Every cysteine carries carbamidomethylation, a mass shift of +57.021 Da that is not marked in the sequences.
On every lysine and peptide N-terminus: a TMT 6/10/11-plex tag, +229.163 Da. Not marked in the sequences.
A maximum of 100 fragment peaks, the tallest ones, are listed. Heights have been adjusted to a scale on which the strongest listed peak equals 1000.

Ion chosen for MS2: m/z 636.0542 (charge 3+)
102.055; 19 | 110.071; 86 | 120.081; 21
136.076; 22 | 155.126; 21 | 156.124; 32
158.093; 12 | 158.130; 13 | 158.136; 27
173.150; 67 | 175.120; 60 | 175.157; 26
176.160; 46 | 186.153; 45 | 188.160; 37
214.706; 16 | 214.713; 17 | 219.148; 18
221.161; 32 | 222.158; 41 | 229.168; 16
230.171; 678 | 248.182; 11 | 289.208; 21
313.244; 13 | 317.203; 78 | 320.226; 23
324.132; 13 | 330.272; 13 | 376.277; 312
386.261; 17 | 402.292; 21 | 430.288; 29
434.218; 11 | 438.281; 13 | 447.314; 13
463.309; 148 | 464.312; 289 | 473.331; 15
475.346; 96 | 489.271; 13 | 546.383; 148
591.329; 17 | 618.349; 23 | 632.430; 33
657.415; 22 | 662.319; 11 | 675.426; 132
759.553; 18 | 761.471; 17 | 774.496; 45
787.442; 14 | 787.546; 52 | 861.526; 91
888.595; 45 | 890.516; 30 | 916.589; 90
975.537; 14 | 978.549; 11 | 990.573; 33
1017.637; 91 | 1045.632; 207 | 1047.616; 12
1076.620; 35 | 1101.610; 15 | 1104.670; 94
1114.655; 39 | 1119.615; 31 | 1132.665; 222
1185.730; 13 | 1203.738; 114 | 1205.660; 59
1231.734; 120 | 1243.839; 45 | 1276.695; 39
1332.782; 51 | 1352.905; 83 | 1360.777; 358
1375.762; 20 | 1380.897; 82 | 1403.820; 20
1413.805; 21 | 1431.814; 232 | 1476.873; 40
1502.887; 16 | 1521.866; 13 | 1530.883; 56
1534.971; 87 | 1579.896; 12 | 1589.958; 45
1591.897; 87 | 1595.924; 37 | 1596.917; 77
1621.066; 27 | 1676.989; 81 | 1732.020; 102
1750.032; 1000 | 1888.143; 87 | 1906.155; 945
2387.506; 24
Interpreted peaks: 376.277 (y1); 475.346 (y2); 546.383 (y3); 675.426 (y4); 774.496 (y5); 861.526 (y6); 990.573 (y7); 1119.615 (y8); 1476.873 (y9); 1589.958 (y10); 317.203 (b1); 430.288 (b2); 787.546 (b3); 916.589 (b4); 1045.632 (b5); 1132.665 (b6); 1231.734 (b7); 1360.777 (b8); 1431.814 (b9); 1530.883 (b10); 657.415 (y4-18); 1101.610 (y8-18); 1114.655 (b6-18); 1413.805 (b9-18); 289.208 (a1); 402.292 (a2); 759.553 (a3); 888.595 (a4); 1017.637 (a5); 1104.670 (a6); 1203.738 (a7); 1332.782 (a8); 1403.820 (a9); 1502.887 (a10); 1906.155 (precursor); 102.055 (immonium E); 230.171 (cleaved tag)
Top hit: SLKEESVEAVK (confidence 0.99)
Molecular formula: C76[13C]12H151N16[15N]3O26; Theoretical neutral mass: 1905.1391 Da; Mass error: +0.9 ppm; Intensity explained: 57%; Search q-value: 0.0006; Organism: Homo sapiens; Observed mass: 1905.141 Da; Residues whose order the peaks leave open: none

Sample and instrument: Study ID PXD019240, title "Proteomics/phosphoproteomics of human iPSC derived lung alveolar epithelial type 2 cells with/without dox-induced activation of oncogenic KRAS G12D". Sample species: Homo sapiens. Experimental condition: strain: iPSC line with NKX2-1 GFP and SFTPC tdTomato reporters; material: iPSC-derived alveolar epithelial type 2 cells; genotype: doxycycline-inducible KRAS G12D in AAVS1; extract: whole proteome; tmt mix: doxycycline vs vehicle. Protease: trypsin. Instrument = Q Exactive HF-X. Multiply charged fragments may be listed at their singly charged m/z, since the data were charge-deconvoluted.